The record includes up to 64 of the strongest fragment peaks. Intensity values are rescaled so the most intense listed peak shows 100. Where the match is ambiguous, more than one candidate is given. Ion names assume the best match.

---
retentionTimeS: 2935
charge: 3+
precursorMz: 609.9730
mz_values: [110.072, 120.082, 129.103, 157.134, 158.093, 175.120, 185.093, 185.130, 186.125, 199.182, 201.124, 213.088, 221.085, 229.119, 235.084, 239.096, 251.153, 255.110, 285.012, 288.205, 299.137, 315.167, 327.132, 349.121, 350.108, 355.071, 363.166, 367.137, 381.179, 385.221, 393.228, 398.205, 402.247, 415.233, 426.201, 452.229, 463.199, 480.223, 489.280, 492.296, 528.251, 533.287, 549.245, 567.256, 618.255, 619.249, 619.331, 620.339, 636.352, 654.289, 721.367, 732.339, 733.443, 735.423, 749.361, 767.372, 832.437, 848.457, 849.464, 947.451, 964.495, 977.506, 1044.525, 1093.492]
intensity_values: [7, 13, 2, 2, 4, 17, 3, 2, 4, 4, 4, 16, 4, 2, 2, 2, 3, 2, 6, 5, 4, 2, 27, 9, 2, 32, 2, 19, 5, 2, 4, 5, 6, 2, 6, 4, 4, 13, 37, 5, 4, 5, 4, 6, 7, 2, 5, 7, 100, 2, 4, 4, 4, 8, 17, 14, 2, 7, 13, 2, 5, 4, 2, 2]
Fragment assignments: y1 (175.120); y2 (288.205); y3 (402.247); y4 (489.280); y5 (636.352); y6 (735.423); y7 (849.464); y8 (964.495); b3 (367.137); b4 (480.223); b5 (567.256); b6 (654.289); b7 (767.372); b10 (1093.492); y1-NH3 (158.093); y3-NH3 (385.221); y5-NH3 (619.331); y7-NH3 (832.437); y9-NH3 (1044.525); b3-NH3 (350.108); b4-NH3 (463.199); b5-H2O (549.245); b7-H2O (749.361); a4 (452.229); int(PD-CO) (185.093); int(IS) (201.124); int(PD) (213.088); int(HI) (251.153); int(SNL) (315.167); int(PDN) (327.132); int(PDNV) (426.201); imm. H (110.072); imm. F (120.082)
Leading candidate: DNHISSLPDNVFSNLR (near certain, 99%)
Calculated mass: 1826.8911 Da
Error: +3.3 ppm
Matched intensity: 71%
Neutral mass: 1826.897 Da

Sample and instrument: The sample material stems from Homo sapiens. Ion dissociation was performed by HCD.